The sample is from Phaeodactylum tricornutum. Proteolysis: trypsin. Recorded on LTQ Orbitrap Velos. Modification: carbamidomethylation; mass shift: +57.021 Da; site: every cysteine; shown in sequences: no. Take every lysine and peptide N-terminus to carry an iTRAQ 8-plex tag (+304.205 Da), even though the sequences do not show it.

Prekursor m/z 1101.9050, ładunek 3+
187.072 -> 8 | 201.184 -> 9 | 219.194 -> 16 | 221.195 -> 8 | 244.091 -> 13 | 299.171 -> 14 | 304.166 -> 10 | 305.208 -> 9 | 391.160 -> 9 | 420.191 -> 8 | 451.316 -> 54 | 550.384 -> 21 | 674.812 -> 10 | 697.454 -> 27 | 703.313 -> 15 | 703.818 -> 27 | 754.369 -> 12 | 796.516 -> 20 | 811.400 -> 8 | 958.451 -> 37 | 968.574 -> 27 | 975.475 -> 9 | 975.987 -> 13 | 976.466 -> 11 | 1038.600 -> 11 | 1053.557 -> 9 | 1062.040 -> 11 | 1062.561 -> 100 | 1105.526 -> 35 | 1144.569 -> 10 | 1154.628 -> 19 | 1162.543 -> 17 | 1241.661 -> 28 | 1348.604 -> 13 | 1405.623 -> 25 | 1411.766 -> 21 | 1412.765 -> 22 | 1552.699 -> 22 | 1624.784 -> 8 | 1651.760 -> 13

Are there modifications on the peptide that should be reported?
Affirmative: oxidation on M2.

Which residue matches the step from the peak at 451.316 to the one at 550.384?
Spacing 99.068 -> valine (V), residue mass 99.068.

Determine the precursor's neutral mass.
With 1.00728 as the proton mass, (m/z − 1.00728) × 3 = 3302.693 Da.

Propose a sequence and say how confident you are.
NM[Oxidation]STGFFGGEGFVLQGLSGEGDVFVK
Assignment confidence: very high, 99%

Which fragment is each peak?
451.316 -> y1+, 550.384 -> y2+, 697.454 -> y3+, 796.516 -> y4+, 968.574 -> y6+, 1154.628 -> y8+, 1241.661 -> y9+, 1411.766 -> y11+, 754.369 -> b4+, 811.400 -> b5+, 958.451 -> b6+, 1105.526 -> b7+, 1162.543 -> b8+, 1348.604 -> b10+, 1405.623 -> b11+, 1552.699 -> b12+, 1651.760 -> b13+, 1062.561 -> y18-H2O++, 187.072 -> int(GE), 244.091 -> int(GGE), 299.171 -> int(LQG), 304.166 -> int(GFV), 391.160 -> int(FGGE), 1412.765 -> y11+ M+1